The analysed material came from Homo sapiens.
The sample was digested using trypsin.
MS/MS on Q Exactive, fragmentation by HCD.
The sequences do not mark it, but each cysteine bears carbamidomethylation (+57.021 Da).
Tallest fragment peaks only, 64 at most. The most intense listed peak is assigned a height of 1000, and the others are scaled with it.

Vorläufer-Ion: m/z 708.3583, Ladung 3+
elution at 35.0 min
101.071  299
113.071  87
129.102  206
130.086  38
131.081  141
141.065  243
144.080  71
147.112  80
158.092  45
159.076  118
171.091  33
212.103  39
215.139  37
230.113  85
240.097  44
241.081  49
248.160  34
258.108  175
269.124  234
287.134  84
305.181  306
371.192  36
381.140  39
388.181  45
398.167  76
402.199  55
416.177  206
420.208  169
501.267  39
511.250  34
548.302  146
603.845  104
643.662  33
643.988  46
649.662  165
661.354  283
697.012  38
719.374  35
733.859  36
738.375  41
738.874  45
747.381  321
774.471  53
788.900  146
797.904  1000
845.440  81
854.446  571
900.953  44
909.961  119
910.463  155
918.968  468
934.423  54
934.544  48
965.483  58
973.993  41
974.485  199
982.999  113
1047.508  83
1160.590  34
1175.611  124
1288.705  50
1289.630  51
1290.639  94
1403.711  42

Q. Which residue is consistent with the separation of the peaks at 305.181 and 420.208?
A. The difference is 115.027, which corresponds to aspartate (D), residue mass 115.027.

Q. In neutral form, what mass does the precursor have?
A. The calculation (m/z − 1.00728) × 3 returns 2122.053 Da.

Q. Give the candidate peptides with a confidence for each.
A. GTQEITGDDRFELIKDGTK
Assignment confidence: 99%

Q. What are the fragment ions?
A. [(147.112, "y1+"), (248.160, "y2+"), (305.181, "y3+"), (420.208, "y4+"), (548.302, "y5+"), (774.471, "y7+"), (603.845, "y10++"), (661.354, "y11++"), (747.381, "y13++"), (797.904, "y14++"), (854.446, "y15++"), (918.968, "y16++"), (982.999, "y17++"), (159.076, "b2+"), (287.134, "b3+"), (416.177, "b4+"), (129.102, "y1-H2O+"), (130.086, "y1-NH3+"), (402.199, "y4-H2O+"), (738.375, "y13-H2O++"), (738.874, "y13-NH3++"), (788.900, "y14-H2O++"), (845.440, "y15-H2O++"), (910.463, "y16-NH3++"), (973.993, "y17-H2O++"), (974.485, "y17-NH3++"), (141.065, "b2-H2O+"), (269.124, "b3-H2O+"), (398.167, "b4-H2O+"), (511.250, "b5-H2O+"), (131.081, "a2+"), (388.181, "a4+"), (212.103, "int TQ-H2O"), (215.139, "int IT"), (230.113, "int TQ"), (240.097, "int QE-H2O"), (258.108, "int QE"), (371.192, "int QEI"), (101.071, "Imm-Q")]

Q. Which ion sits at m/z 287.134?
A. What appears at m/z 287.134 is b3+, namely the first 3 residues (GTQ), charge 1+.

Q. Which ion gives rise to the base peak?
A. m/z 797.904 is due to y14++, that is, the last 14 residues (TGDDRFELIKDGTK), charge 2+.

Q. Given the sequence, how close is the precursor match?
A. Calculated m/z: 708.3587; error: -0.5 ppm.

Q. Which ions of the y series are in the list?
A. y1, y2, y3, y4, y5, y7, y10, y11, y13, y14, y15, y16 and y17.